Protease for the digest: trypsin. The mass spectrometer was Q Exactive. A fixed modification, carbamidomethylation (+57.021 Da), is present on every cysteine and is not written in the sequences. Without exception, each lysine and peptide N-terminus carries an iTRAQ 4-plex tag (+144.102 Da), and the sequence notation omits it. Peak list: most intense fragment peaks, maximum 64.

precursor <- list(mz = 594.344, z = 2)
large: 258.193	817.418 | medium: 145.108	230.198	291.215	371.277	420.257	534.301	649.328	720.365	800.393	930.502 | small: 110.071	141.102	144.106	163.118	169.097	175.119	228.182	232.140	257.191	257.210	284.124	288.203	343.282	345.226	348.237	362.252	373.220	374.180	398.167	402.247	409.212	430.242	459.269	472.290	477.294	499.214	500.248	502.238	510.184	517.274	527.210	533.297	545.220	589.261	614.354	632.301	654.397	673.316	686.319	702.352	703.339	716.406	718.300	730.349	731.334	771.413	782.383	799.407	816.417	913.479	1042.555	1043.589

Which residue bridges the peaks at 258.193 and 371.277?
Difference 113.084, in line with leucine or isoleucine (L/I) (residue mass 113.084).

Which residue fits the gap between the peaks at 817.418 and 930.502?
The gap is 113.084, which matches leucine or isoleucine (L/I), residue mass 113.084.

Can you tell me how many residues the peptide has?
Residue count: 8.

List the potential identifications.
LIPADNEK - firm

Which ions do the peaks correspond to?
141.102  int(PA-CO)
145.108  intact tag
169.097  int(PA)
230.198  a1
258.193  b1
284.124  int(PAD)
291.215  y1
343.282  a2
371.277  b2
398.167  int(PADN)
402.247  y2-H2O
409.212  y6++
420.257  y2
517.274  y3-NH3
527.210  int(PADNE)
534.301  y3
632.301  y4-NH3
649.328  y4
654.397  b5
702.352  y5-H2O
703.339  y5-NH3
720.365  y5
799.407  y6-H2O
800.393  y6-NH3
817.418  y6
913.479  y7-NH3
930.502  y7